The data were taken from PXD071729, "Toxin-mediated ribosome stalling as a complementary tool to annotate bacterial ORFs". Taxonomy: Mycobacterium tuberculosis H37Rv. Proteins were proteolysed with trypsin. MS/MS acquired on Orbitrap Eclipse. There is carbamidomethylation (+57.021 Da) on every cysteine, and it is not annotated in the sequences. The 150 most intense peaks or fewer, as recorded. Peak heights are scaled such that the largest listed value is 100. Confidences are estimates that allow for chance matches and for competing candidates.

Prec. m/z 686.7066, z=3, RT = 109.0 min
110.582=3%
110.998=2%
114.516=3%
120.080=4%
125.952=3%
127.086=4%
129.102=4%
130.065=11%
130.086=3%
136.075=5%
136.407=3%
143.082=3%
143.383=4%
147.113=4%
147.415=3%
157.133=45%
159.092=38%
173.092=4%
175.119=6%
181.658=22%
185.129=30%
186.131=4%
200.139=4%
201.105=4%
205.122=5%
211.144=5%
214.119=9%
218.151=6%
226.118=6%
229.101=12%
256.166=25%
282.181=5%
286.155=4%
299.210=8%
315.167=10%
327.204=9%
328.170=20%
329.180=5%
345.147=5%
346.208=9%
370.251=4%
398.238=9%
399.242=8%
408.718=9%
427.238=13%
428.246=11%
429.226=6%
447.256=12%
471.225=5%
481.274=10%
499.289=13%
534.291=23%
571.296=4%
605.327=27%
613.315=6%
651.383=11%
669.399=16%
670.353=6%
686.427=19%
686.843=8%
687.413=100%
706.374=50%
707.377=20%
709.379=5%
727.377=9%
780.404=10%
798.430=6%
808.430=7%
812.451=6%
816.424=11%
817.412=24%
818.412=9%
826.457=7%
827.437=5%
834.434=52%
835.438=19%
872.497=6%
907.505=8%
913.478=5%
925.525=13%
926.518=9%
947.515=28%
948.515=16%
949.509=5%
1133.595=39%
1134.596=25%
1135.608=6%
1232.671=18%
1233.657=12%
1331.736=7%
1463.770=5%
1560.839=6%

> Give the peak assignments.
147.113: y1+, 218.151: y2+, 346.208: y3+, 447.256: y4+, 534.291: y5+, 605.327: y6+, 706.374: y7+, 834.434: y8+, 947.515: y9+, 1133.595: y10+, 1232.671: y11+, 1331.736: y12+, 780.404: y14++, 185.129: b2+, 256.166: b3+, 327.204: b4+, 398.238: b5+, 499.289: b6+, 727.377: b8+, 826.457: b9+, 925.525: b10+, 129.102: y1-H2O+, 130.086: y1-NH3+, 200.139: y2-H2O+, 329.180: y3-NH3+, 816.424: y8-H2O+, 817.412: y8-NH3+, 408.718: y8-H2O++, 481.274: b6-H2O+, 709.379: b8-H2O+, 808.430: b9-H2O+, 907.505: b10-H2O+, 157.133: a2+, 299.210: a4+, 143.082: int. AA, 173.092: int. AT, 201.105: int. PM-CO, 214.119: int. AAA, 229.101: int. PM, 286.155: int. VW, 315.167: int. AAAT, 328.170: int. PMV, 399.242: int. VWL, 427.238: int. PMVV, 613.315: int. PMVVW, 159.092: imm. W, 186.131: b2+ isotope, 707.377: y7+ isotope, 818.412: y8-NH3+ isotope, 835.438: y8+ isotope, 948.515: y9+ isotope, 1134.596: y10+ isotope, 1135.608: y10+ 2nd isotope

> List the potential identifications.
ALAAATPMVVWLQTASTQAK [secure, 99%]

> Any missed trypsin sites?
Missed cleavages: none.

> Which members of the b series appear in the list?
b2, b3, b4, b5, b6, b8, b9 and b10.

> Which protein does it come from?
PPE family immunomodulator PPE68 (PPE68, P9WHW9), residues 64 to 83.

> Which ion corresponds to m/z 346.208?
The peak at m/z 346.208 is y3+: the last 3 residues (QAK), charge 1+.